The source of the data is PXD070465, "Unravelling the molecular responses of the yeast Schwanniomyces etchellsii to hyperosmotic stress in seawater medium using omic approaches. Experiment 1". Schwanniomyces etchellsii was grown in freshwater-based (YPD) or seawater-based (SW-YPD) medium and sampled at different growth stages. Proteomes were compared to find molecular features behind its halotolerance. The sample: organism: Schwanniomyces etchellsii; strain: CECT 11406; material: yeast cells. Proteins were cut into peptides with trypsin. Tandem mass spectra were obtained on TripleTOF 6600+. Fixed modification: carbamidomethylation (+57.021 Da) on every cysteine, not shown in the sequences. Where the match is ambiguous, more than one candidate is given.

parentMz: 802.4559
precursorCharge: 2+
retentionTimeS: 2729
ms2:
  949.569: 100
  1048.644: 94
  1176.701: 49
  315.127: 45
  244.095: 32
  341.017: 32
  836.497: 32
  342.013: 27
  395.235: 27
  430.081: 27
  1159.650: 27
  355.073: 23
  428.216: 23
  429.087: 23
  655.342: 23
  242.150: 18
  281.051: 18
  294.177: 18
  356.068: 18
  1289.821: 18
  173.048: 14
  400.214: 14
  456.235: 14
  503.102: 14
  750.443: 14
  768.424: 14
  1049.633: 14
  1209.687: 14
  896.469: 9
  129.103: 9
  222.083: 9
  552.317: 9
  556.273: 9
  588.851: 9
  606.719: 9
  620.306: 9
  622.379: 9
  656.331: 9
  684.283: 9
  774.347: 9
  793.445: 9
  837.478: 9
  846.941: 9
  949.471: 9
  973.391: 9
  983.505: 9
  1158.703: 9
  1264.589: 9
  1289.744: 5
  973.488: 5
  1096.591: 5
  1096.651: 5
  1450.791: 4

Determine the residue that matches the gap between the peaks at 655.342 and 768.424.
The spacing of 113.082 matches leucine or isoleucine (L/I), whose residue mass is 113.084.

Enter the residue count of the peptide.
Residue count: 15.

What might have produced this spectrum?
DGAALQVLSQLLTFK, 99%

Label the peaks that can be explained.
129.103: y1-H2O | 242.150: int(LQ) | 244.095: b3 | 294.177: y2 | 315.127: b4 | 395.235: y3 | 428.216: b5 | 556.273: b6 | 588.851: y10²⁺ | 655.342: b7 | 768.424: b8 | 793.445: p-H2O²⁺ | 836.497: y7 | 949.569: y8 | 983.505: b10 | 1048.644: y9 | 1096.591: b11 | 1158.703: y10-H2O | 1159.650: y10-NH3 | 1176.701: y10 | 1209.687: b12

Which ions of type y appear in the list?
y2, y3, y7, y8, y9 and y10.

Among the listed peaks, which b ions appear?
b3, b4, b5, b6, b7, b8, b10, b11 and b12.

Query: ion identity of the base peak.
The peak at m/z 949.569 is assigned to y8, which represents the last 8 residues (LSQLLTFK), charge 1+.

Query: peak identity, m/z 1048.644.
That peak, m/z 1048.644, is y9: the last 9 residues (VLSQLLTFK), charge 1+.